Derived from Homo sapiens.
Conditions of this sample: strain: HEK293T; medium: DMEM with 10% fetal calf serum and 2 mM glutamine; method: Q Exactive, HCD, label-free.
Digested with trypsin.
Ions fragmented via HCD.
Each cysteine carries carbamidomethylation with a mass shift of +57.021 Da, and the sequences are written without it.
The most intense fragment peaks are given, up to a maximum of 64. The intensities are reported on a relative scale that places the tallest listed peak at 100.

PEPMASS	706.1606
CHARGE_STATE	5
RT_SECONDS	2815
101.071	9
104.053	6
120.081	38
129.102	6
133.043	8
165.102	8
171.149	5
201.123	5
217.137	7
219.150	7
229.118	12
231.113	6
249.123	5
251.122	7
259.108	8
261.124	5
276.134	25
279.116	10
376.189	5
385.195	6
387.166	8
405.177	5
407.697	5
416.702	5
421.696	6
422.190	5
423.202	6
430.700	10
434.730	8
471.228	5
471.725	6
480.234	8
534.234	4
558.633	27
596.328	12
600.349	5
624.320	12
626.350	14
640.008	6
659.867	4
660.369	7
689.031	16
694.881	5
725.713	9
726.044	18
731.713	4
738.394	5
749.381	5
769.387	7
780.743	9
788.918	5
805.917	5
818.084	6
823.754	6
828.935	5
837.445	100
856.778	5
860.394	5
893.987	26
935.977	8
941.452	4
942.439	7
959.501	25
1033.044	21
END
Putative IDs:
1. QLKDNTCVVEFQFMLPTSHPNRGNIPTLNR - 0.90
Molecular formula: C153H244N46O46S2 | Error: +1.6 ppm | Share of listed intensity explained: 75% | Cleavages seen: 14 of 29 | Protein: Acetyl-CoA carboxylase 1 (ACACA, Q13085) | Location: 1170-1199 | Species: Homo sapiens
Ions assigned: {"101.071": "a1", "104.053": "imm. M", "120.081": "imm. F", "133.043": "imm. C(cam)", "201.123": "internal VE-CO", "229.118": "internal VE", "251.122": "internal FM-CO", "276.134": "internal FQ", "279.116": "internal FM", "376.189": "internal VEF", "387.166": "internal EFQ-H2O", "405.177": "internal EFQ", "421.696": "b7-H2O 2+", "422.190": "b7-NH3 2+", "423.202": "internal FQF", "430.700": "b7 2+", "471.228": "b8-H2O 2+", "471.725": "b8-NH3 2+", "480.234": "b8 2+", "558.633": "y15 3+", "596.328": "y16 3+", "600.349": "y5", "626.350": "y11 2+", "640.008": "y17 3+", "689.031": "y18 3+", "694.881": "y12 2+", "731.713": "y19 3+", "738.394": "y13 2+", "780.743": "y20 3+", "788.918": "y14 2+", "823.754": "y21 3+", "828.935": "y15-NH3 2+", "837.445": "y15 2+", "856.778": "y22 3+", "860.394": "b7", "893.987": "y16 2+", "941.452": "b8-H2O", "942.439": "b8-NH3", "959.501": "y17 2+", "1033.044": "y18 2+"}